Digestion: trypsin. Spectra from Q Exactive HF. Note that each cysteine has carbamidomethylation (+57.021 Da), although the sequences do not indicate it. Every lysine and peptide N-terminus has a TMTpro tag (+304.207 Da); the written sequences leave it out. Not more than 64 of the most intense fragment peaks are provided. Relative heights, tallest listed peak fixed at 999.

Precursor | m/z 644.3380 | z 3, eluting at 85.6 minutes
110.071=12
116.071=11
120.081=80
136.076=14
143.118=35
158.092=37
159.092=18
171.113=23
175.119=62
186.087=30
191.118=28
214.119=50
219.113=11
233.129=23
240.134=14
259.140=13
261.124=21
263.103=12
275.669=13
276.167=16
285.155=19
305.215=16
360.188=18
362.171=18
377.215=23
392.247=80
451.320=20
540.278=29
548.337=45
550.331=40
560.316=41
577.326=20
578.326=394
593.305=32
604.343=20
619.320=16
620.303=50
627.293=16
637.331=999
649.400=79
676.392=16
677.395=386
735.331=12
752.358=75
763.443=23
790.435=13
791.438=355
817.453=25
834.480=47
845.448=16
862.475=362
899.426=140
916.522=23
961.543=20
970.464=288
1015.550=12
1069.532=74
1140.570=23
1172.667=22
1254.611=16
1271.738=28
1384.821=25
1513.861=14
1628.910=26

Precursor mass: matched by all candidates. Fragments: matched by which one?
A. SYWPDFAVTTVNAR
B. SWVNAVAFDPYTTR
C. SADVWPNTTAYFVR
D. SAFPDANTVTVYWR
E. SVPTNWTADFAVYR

B - SWVNAVAFDPYTTR. The b and y ions that match come to 3 for A, 17 for B, 3 for C, 2 for D and 2 for E.

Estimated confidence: 99%
Identified fragments: [(175.12, "y1"), (276.17, "y2"), (377.22, "y3"), (540.28, "y4"), (637.33, "y5"), (752.36, "y6"), (899.43, "y7"), (970.46, "y8"), (1069.53, "y9"), (1140.57, "y10"), (1254.61, "y11"), (392.25, "b1"), (578.33, "b2"), (677.40, "b3"), (791.44, "b4"), (862.48, "b5"), (961.54, "b6"), (158.09, "y1-NH3"), (259.14, "y2-NH3"), (360.19, "y3-NH3"), (619.32, "y5-H2O"), (620.30, "y5-NH3"), (735.33, "y6-NH3"), (560.32, "b2-H2O"), (845.45, "b5-NH3"), (1015.55, "b7-NH3"), (550.33, "a2"), (649.40, "a3"), (763.44, "a4"), (834.48, "a5"), (143.12, "AV-CO internal"), (171.11, "AV internal"), (186.09, "NA internal"), (191.12, "AF-CO internal"), (214.12, "VN internal"), (219.11, "AF internal"), (233.13, "PY-CO internal"), (261.12, "PY internal"), (263.10, "FD internal"), (285.16, "VNA internal"), (362.17, "PYT internal"), (120.08, "F immonium"), (136.08, "Y immonium"), (159.09, "W immonium"), (305.22, "cleaved tag")]